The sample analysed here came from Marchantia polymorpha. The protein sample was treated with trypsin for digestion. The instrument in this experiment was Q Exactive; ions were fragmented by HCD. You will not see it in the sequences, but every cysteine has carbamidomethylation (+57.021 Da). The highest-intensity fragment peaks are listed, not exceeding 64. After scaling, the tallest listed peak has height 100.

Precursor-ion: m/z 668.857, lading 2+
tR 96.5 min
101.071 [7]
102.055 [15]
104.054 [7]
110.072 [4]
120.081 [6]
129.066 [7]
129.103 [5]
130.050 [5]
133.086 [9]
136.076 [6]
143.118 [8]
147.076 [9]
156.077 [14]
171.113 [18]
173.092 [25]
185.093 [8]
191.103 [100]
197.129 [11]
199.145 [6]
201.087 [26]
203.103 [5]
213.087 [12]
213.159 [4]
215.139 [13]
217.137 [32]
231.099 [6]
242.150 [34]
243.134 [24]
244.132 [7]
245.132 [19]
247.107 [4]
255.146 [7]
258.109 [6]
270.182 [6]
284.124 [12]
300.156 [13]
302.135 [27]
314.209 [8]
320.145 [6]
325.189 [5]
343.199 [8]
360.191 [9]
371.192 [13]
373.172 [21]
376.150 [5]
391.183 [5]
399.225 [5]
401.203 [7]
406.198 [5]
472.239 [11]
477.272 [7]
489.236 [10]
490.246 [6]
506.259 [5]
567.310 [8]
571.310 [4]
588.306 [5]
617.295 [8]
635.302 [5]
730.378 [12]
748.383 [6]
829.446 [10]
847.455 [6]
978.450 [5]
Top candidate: GALEYTIVVAETA
Posterior probability: 99%
Alternative assignments: none
Modifications: none
Elemental formula: C60H97N13O21
Theoretical neutral mass: 1335.6922 Da
Share of listed intensity explained: 72%
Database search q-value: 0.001
Precursor neutral mass: 1335.699 Da
Specificity: one end was not made by the enzyme
Annotation:
101.071 [7] = a2+
102.055 [15] = imm. E
104.054 [7] = ?
110.072 [4] = ?
120.081 [6] = ?
129.066 [7] = b2+
129.103 [5] = ?
130.050 [5] = ?
133.086 [9] = ?
136.076 [6] = imm. Y
143.118 [8] = internal VA-CO
147.076 [9] = ?
156.077 [14] = ?
171.113 [18] = internal VA
173.092 [25] = y2-H2O+
185.093 [8] = ?
191.103 [100] = y2+
197.129 [11] = internal TI-H2O
199.145 [6] = internal VV
201.087 [26] = internal AE
203.103 [5] = internal ET-CO
213.087 [12] = internal ET-H2O
213.159 [4] = internal IV
215.139 [13] = internal TI
217.137 [32] = ?
231.099 [6] = internal ET
242.150 [34] = b3+
243.134 [24] = internal LE
244.132 [7] = ?
245.132 [19] = ?
247.107 [4] = ?
255.146 [7] = ?
258.109 [6] = ?
270.182 [6] = internal VVA
284.124 [12] = ?
300.156 [13] = internal VAE
302.135 [27] = y3-H2O+
314.209 [8] = internal TIV
320.145 [6] = y3+
325.189 [5] = ?
343.199 [8] = a4+
360.191 [9] = ?
371.192 [13] = b4+
373.172 [21] = y4-H2O+
376.150 [5] = ?
391.183 [5] = y4+
399.225 [5] = internal VVAE
401.203 [7] = internal VAET
406.198 [5] = internal LEY
472.239 [11] = y5-H2O+
477.272 [7] = internal YTIV
489.236 [10] = ?
490.246 [6] = y5+
506.259 [5] = ?
567.310 [8] = ?
571.310 [4] = y6-H2O+
588.306 [5] = ?
617.295 [8] = b6-H2O+
635.302 [5] = b6+
730.378 [12] = b7-H2O+
748.383 [6] = b7+
829.446 [10] = b8-H2O+
847.455 [6] = b8+
978.450 [5] = ?